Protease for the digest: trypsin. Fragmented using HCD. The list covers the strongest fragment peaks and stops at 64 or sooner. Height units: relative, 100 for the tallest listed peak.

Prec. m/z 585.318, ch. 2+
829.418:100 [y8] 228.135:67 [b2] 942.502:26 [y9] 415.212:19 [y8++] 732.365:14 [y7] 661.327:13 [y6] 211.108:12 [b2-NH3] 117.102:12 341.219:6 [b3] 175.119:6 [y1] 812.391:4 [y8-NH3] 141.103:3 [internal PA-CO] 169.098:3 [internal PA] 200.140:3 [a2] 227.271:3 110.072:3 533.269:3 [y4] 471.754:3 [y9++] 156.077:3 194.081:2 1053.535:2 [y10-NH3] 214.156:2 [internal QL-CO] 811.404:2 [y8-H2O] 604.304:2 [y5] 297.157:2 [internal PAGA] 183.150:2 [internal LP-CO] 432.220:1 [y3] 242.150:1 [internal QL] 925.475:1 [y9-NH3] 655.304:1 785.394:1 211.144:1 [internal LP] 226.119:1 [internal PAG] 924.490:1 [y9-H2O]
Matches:
1. VQLPAGATQER 99%
Mods: none; Formula: C49H84N16O17; Share of listed intensity explained: 92%; Observed mass: 1168.621 Da; Cleavage: one end was not made by the enzyme; Residues whose order the peaks leave open: V1-Q2, Q9-E10